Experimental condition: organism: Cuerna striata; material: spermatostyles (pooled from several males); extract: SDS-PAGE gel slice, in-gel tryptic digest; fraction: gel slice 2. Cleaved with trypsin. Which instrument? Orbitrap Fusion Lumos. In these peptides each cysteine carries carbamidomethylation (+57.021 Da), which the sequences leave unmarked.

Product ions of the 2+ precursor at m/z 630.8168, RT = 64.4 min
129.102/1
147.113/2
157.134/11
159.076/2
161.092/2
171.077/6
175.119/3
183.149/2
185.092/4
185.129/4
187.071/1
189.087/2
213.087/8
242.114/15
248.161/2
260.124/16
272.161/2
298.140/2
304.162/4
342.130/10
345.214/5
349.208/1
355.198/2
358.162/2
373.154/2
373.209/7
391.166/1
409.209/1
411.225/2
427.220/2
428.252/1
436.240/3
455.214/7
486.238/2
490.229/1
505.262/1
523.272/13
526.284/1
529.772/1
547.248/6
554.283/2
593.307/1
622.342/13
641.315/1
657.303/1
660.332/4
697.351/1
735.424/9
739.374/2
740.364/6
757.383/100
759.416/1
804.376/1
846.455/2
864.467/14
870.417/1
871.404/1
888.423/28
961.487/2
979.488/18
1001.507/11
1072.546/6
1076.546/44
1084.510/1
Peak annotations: int SA 159.076, a2 161.092, b2-18 171.077, y1 175.119, int GE 187.071, b2 189.087, b3-18 242.114, b3 260.124, int SAL 272.161, y2 304.162, a4 345.214, b4-18 355.198, b4 373.209, b5-18 486.238, y4 490.229, y5 547.248, y6 660.332, y7-18 739.374, y7-17 740.364, y7 757.383, y8-18 870.417, y8-17 871.404, y8 888.423, y9 1001.507, y10 1072.546
Match: TSALMPLGGEER, probability 99%
Elemental formula: C52H89N15O19S
Precursor error: +0.8 ppm
Intensity explained: 54%
Bonds covered: 9 of 11
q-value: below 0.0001
Measured neutral mass: 1259.619 Da
Apparently also in the isolation window: ALPDELVSSTTK [z=2] - y1 147.113, b2 185.129, y2 248.161, y3 349.208, y4 436.240, y5 523.272, y6 622.342, y7 735.424, y8 864.467, y10 1076.546